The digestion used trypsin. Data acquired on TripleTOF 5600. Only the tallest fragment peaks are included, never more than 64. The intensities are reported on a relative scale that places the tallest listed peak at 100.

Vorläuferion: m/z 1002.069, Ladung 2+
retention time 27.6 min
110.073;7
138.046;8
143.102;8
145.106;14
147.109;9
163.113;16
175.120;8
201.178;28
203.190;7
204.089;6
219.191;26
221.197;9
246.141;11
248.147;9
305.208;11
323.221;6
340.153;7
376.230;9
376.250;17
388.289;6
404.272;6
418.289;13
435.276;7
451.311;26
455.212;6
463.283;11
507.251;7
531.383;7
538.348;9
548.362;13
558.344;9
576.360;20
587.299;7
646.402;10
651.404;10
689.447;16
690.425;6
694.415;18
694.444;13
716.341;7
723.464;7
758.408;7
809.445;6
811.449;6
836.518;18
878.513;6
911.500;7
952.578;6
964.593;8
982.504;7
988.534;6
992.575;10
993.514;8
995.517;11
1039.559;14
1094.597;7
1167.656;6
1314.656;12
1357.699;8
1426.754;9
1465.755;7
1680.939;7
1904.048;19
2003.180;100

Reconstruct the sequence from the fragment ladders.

The precursor m/z of 1002.069 at charge 2+ translates to a neutral mass of 2002.123 Da.

y series, read from the C-terminus, beginning at water plus a proton (19.018):
y1 451.311: +432.293 = K(+304.21)
y2 538.348: +87.037 = S
y(n) 694.444: +156.096 = tentatively R, or G + V, order unknown
y(n) 1039.559: +345.115 = an unassigned stretch
The last y ion falls 963.57 short of MH+, which corresponds to an unassigned stretch

The b ions, taken from the N-terminus, build up from a proton (1.007):
b1 376.250: +375.243 = A with the terminal +304.21
b2 463.283: +87.033 = S
b3 576.360: +113.077 = L/I
b4 689.447: +113.087 = L/I
b5 836.518: +147.071 = F
b6 964.593: +128.075 = Q

These steps get as far as (+304.21)-ASLLFQ{345.115}{156.096}SK(+304.21), leaving the gaps open. L = Leu or Ile.

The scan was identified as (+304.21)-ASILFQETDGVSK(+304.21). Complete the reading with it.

ETD accounts for the 345.115 gap (calc. 345.117).
GV accounts for the 156.096 gap (calc. 156.090).
The whole peptide comes to 2002.120 Da, against 2002.123 measured.

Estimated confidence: secure
Fragment assignments:
376.250 → b1
451.311 → y1
463.283 → b2
538.348 → y2
548.362 → a3
576.360 → b3
689.447 → b4
694.444 → y4
836.518 → b5
964.593 → b6
1039.559 → y7